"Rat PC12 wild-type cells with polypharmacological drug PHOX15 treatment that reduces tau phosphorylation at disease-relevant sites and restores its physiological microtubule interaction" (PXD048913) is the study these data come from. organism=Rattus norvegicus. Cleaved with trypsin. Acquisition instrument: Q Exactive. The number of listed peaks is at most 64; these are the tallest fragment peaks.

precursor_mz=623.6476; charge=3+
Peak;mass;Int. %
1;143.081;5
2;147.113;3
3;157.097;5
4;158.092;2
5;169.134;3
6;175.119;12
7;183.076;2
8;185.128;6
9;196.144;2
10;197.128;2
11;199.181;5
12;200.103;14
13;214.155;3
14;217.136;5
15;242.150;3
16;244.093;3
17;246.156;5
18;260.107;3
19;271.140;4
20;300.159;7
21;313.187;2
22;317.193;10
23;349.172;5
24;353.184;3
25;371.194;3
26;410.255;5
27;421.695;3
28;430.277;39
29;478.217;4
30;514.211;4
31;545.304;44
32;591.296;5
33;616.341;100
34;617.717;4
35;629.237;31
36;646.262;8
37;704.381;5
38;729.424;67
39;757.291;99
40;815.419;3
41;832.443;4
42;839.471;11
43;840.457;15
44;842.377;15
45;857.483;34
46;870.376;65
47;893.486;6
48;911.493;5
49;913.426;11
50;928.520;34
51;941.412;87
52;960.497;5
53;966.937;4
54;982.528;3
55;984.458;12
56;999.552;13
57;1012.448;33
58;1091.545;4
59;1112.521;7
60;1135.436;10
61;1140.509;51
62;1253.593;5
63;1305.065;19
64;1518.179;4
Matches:
1. C[Pyro-carbamidomethyl]DRVDQLAAQLADLAAR: favoured
Precursor neutral mass: 1867.921 Da
Assignments: 143.081 -> int. AA, 158.092 -> y1-NH3, 175.119 -> y1, 185.128 -> int. LA, 200.103 -> int. AQ, 214.155 -> int. QL-CO, 242.150 -> int. QL, 244.093 -> int. DQ, 246.156 -> y2, 271.140 -> int. AAQ, 300.159 -> y6-NH3^2, 313.187 -> int. QLA, 317.193 -> y3, 371.194 -> int. ADLA, 430.277 -> y4, 514.211 -> b4, 545.304 -> y5, 616.341 -> y6, 629.237 -> b5, 729.424 -> y7, 757.291 -> b6, 839.471 -> y8-H2O, 840.457 -> y8-NH3, 842.377 -> a7, 857.483 -> y8, 870.376 -> b7, 911.493 -> y9-NH3, 928.520 -> y9, 941.412 -> b8, 982.528 -> y10-NH3, 984.458 -> a9, 999.552 -> y10, 1012.448 -> b9, 1112.521 -> a10, 1140.509 -> b10, 1253.593 -> b11